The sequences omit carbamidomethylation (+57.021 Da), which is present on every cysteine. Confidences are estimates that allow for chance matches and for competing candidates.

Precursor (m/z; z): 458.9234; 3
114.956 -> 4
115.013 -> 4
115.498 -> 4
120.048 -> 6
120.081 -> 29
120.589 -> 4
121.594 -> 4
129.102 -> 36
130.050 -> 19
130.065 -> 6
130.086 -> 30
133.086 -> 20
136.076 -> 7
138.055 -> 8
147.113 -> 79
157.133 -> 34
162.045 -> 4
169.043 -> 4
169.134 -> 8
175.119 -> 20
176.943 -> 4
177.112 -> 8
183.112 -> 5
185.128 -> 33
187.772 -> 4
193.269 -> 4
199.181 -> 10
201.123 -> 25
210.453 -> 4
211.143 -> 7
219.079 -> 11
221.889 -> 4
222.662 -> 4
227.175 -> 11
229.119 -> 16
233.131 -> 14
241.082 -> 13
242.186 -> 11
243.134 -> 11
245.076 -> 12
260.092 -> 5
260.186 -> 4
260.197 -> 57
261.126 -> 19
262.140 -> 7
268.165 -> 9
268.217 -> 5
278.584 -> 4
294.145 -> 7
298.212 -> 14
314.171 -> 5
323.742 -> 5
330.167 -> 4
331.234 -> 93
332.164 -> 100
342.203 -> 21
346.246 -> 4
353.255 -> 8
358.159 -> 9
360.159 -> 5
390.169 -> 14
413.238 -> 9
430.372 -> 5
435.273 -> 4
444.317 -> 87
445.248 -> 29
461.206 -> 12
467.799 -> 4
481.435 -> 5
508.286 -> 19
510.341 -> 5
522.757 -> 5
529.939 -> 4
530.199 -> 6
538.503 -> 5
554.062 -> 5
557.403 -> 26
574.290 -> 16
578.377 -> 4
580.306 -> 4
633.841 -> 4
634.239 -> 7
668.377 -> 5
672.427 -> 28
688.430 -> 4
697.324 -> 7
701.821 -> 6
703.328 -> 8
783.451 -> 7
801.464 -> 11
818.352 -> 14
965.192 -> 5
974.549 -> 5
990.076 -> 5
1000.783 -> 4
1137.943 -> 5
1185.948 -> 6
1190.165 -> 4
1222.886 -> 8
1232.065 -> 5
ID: LAM[+15.9949]LEEDLLALK
Assignment confidence: near certain
Formula: C61H107N13O20S | Calculated mass: 1373.7476 Da | Error: +0.6 ppm | Share of listed intensity explained: 68% | Protein: 3-hydroxyisobutyryl-CoA hydrolase, mitochondrial (HIBCH, Q6NVY1) | Position in protein: 222-233 | Organism: Homo sapiens | Stretches of unproven order: L1-A2
Fragment assignments: y1 at 147.113, y2 at 260.197, y3 at 331.234, y4 at 444.317, y4++ at 222.662, y5 at 557.403, y6 at 672.427, y7 at 801.464, b2 at 185.128, b3 at 332.164, b4 at 445.248, b5 at 574.290, b6 at 703.328, b7 at 818.352, y1-H2O at 129.102, y1-NH3 at 130.086, y2-H2O at 242.186, b3-CH4SO at 268.165, a2 at 157.133, int. LL-CO at 199.181, int. DL-CO at 201.123, int. AM[+15.9949] at 219.079, int. LL at 227.175, int. DL at 229.119, int. M[+15.9949]L-CO at 233.131, int. LE at 243.134, int. ED at 245.076, int. M[+15.9949]L at 261.126, int. LLA at 298.212, int. DLL at 342.203, int. EDL at 358.159, int. M[+15.9949]LE at 390.169, int. DLLA at 413.238, int. AM[+15.9949]LE at 461.206

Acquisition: The biological source of the sample is Homo sapiens. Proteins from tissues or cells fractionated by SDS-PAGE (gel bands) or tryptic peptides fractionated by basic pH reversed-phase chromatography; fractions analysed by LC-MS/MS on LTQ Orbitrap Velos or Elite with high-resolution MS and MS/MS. Sample details: clinical group: histologically normal; time: adult; material: kidney; extract: SDS-PAGE gel protein fractionation; method: gel fractionation, LTQ Orbitrap Elite; fraction: 24. The protease used was trypsin. Fragmentation used: HCD.